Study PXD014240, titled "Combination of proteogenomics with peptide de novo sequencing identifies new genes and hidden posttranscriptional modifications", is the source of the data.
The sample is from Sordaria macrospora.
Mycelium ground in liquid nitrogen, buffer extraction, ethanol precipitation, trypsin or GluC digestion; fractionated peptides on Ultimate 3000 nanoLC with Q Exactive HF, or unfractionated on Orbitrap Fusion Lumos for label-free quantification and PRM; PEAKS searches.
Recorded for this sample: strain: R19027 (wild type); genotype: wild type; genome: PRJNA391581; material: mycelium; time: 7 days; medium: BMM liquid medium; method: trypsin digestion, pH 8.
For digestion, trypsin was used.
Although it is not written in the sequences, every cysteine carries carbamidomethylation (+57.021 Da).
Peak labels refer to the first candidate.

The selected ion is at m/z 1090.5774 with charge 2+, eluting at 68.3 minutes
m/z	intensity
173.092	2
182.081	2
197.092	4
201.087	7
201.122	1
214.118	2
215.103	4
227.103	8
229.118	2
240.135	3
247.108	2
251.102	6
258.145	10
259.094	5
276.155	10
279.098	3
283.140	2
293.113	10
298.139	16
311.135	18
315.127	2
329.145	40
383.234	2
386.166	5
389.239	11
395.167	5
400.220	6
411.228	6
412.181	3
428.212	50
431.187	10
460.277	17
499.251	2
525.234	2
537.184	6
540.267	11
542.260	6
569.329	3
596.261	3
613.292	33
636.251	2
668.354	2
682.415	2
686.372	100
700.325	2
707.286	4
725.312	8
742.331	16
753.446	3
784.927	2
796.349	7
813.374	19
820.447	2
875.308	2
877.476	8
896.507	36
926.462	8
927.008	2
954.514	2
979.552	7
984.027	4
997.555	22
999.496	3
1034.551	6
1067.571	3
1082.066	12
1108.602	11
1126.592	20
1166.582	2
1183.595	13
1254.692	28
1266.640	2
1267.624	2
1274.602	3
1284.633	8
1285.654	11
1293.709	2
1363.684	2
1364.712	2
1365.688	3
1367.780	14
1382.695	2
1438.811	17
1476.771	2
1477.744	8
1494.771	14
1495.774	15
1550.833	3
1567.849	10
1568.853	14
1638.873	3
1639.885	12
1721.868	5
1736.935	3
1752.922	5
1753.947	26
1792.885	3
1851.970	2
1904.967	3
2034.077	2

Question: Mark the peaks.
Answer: y2 +EK (276.155), y3 +L (389.239), y4 +A (460.277), y6 +PE (686.372), y8 +PI (896.507), y9 +T (997.555), y10 +E (1126.592), y11 +K (1254.692), y12 +L (1367.780), y13 +A (1438.811), y14 +E (1567.849), y15 +A (1638.873), y16 +N (1752.922), b2 +[Acetyl]-AT (215.103), b3 +N (329.145), b4 +V (428.212), b5 +N (542.260), b6 +A (613.292), b7 +E (742.331), b8 +A (813.374), b9 +L (926.462), b11 +KE (1183.595), b12 +T (1284.633), b14 +PI (1494.771), b18 (1904.967), y2-H2O (258.145), y6-H2O (668.354), y9-H2O (979.552), y10-H2O (1108.602), y14-NH3 (1550.833), b2-H2O (197.092), b3-H2O (311.135), b5-NH3 (525.234), b6-NH3 (596.261), b7-NH3 (725.312), b8-NH3 (796.349), b11-NH3 (1166.582), b12-H2O (1266.640), b12-NH3 (1267.624), b13-H2O (1363.684), b14-H2O (1476.771), b14-NH3 (1477.744), a4 (400.220), parent-NH3^2 (1082.066), internal-AE-CO (173.092), internal-AE (201.087), internal-NV (214.118), internal-PE (227.103), internal-PEA (298.139), internal-NAE (315.127), internal-NAEA (386.166), internal-PEALE (540.267), b14+i (1495.774), y14+i (1568.853)

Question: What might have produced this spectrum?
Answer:
#1 [Acetyl]-ATNVNAEALKETPIPEALEK [0.99]

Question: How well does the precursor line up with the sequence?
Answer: Error +1.4 ppm vs. calculated m/z 1090.5759.